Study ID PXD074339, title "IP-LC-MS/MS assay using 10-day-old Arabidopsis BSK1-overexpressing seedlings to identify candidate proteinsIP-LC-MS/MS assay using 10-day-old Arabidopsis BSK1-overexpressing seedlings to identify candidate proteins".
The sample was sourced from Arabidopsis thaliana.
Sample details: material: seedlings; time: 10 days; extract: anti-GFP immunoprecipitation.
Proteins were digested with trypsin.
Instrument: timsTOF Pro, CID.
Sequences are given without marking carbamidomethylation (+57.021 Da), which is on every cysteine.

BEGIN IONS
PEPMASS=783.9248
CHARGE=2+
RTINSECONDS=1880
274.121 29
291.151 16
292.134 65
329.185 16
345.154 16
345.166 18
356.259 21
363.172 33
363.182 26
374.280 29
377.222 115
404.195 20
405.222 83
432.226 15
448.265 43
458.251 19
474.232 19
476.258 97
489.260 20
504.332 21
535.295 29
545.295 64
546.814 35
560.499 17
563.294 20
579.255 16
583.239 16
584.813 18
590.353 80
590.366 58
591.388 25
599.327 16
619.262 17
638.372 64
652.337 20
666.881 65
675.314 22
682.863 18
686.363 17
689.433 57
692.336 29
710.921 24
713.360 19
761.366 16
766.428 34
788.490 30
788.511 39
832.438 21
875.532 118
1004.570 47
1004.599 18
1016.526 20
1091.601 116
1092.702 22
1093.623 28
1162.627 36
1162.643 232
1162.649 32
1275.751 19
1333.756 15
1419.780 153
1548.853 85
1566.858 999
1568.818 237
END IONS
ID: FSGIASESVVSEKVK
Match probability: 99%
Mass error: +3.2 ppm; Intensity explained: 62%
Matched peaks: 374.280 y3, 590.353 y5, 689.433 y6, 788.490 y7, 875.532 y8, 1004.570 y9, 1091.601 y10, 1162.627 y11, 1275.751 y12, 638.372 y12++, 666.881 y13++, 1419.780 y14, 292.134 b3, 405.222 b4, 476.258 b5, 563.294 b6, 692.336 b7, 274.121 b3-H2O, 458.251 b5-H2O, 761.366 b8-H2O, 652.337 b13-H2O++, 377.222 a4, 535.295 a6, 1566.858 precursor, 329.185 int(SGIA)